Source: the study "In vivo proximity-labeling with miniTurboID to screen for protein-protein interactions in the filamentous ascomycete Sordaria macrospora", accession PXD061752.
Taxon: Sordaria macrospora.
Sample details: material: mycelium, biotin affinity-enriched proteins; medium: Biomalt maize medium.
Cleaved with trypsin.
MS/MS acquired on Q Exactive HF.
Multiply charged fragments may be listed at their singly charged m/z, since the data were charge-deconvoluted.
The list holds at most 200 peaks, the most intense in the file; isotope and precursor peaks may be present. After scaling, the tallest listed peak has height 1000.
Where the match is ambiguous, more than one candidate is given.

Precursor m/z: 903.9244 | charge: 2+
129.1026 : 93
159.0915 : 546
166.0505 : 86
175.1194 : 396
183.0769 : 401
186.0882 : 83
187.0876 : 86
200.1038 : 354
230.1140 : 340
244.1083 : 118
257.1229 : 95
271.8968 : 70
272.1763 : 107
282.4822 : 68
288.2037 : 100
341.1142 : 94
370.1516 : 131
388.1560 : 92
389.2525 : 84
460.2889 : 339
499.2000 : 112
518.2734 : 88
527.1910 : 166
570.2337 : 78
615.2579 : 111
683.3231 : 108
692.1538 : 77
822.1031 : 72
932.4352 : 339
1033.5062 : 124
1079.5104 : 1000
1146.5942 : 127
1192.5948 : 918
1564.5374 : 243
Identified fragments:
| m/z | ion |
|---|---|
| 175.12 | y1 +R |
| 288.20 | y2 +I |
| 389.25 | y3 +T |
| 460.29 | y4 +A |
| 932.44 | y9 |
| 1079.51 | y10 +F |
| 1192.59 | y11 +I |
| 200.10 | b2 +AQ |
| 257.12 | b3 +G |
| 615.26 | b6 +DGW |
| 183.08 | b2-NH3 |
| 186.09 | int(QG) |
| 244.11 | int(GW) |
| 159.09 | immonium W |
Putative peptide: AQGDGWIFS(+27.99)GGQDATIR
Chance of being right: 85%
Other possibilities: none close
Modified residues: formylation on S9; Chemical formula: C78H115N23O27; Mass error: +0.5 ppm; Bonds covered: 9 of 16; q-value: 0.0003; Source protein: PRO11 (pro11, A0A8S8ZGG8); Protein positions: 509-525; Order taken from the database: A1-Q2, D4-W6, S9-D13